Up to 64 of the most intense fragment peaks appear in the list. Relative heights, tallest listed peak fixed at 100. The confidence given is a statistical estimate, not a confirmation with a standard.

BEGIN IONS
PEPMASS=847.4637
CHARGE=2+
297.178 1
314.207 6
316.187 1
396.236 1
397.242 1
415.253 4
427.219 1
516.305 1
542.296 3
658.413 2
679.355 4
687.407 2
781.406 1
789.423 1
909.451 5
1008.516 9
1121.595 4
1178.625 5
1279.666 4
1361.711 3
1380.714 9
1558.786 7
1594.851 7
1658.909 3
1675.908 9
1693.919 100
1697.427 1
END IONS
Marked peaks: 297.178 -> b2-NH3, 314.207 -> b2, 397.242 -> b3-H2O, 415.253 -> b3, 516.305 -> b4, 542.296 -> y4, 679.355 -> y5, 789.423 -> y13-NH3++, 909.451 -> y7, 1008.516 -> y8, 1121.595 -> y9, 1178.625 -> y10, 1279.666 -> y11, 1380.714 -> y12, 1594.851 -> y13, 1693.919 -> prec
Proposed peptide: VK[hydroxyisobutyryl]TTGIVETHFTFK (very likely, 90%)
Formula: C79H124N18O23 | Theoretical neutral mass: 1692.9087 Da | Intensity explained: 84% | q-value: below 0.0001 | Order not shown by the fragments: E8-T9, F11-K14

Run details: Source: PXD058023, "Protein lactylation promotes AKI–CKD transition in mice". Species sampled: Mus musculus. Proteins were cut into peptides with trypsin. Spectra from timsTOF Pro. Note that fragments of known charge are reported as if singly charged.